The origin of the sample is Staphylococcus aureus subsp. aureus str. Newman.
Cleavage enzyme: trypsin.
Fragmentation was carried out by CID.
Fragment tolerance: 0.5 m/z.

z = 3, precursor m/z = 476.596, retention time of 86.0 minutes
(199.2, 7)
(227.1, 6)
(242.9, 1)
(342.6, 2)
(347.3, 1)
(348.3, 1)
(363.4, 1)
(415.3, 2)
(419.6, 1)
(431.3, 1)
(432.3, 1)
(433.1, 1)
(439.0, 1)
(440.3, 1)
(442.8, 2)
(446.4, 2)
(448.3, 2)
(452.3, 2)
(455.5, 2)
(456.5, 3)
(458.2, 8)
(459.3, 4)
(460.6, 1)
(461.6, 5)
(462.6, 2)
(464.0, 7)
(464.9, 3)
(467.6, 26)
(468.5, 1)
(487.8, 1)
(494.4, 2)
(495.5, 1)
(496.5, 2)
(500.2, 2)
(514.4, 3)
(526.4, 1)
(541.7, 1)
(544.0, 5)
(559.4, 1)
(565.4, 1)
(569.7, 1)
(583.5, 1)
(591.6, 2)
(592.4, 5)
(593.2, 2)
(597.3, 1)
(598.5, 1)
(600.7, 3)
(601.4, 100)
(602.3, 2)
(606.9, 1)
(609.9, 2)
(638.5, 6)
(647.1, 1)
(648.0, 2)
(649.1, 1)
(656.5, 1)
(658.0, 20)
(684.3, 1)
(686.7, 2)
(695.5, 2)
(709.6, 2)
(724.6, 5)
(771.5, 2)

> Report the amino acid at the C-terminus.
Residue: lysine (K).

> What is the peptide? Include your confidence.
1) LLDSDLSSLHISK, probability 0.99

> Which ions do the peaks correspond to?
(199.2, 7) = a2
(227.1, 6) = b2
(242.9, 1) = ?
(342.6, 2) = ?
(347.3, 1) = ?
(348.3, 1) = ?
(363.4, 1) = ?
(415.3, 2) = ?
(419.6, 1) = ?
(431.3, 1) = ?
(432.3, 1) = ?
(433.1, 1) = ?
(439.0, 1) = ?
(440.3, 1) = ?
(442.8, 2) = y8^2
(446.4, 2) = ?
(448.3, 2) = ?
(452.3, 2) = ?
(455.5, 2) = ?
(456.5, 3) = ?
(458.2, 8) = ?
(459.3, 4) = ?
(460.6, 1) = ?
(461.6, 5) = ?
(462.6, 2) = ?
(464.0, 7) = ?
(464.9, 3) = ?
(467.6, 26) = ?
(468.5, 1) = ?
(487.8, 1) = ?
(494.4, 2) = ?
(495.5, 1) = ?
(496.5, 2) = ?
(500.2, 2) = y9^2
(514.4, 3) = ?
(526.4, 1) = ?
(541.7, 1) = ?
(544.0, 5) = y10^2
(559.4, 1) = ?
(565.4, 1) = ?
(569.7, 1) = ?
(583.5, 1) = ?
(591.6, 2) = ?
(592.4, 5) = ?
(593.2, 2) = ?
(597.3, 1) = ?
(598.5, 1) = ?
(600.7, 3) = ?
(601.4, 100) = y11^2
(602.3, 2) = ?
(606.9, 1) = ?
(609.9, 2) = ?
(638.5, 6) = ?
(647.1, 1) = ?
(648.0, 2) = ?
(649.1, 1) = ?
(656.5, 1) = ?
(658.0, 20) = y12^2
(684.3, 1) = ?
(686.7, 2) = ?
(695.5, 2) = ?
(709.6, 2) = ?
(724.6, 5) = ?
(771.5, 2) = ?

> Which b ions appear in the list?
b2.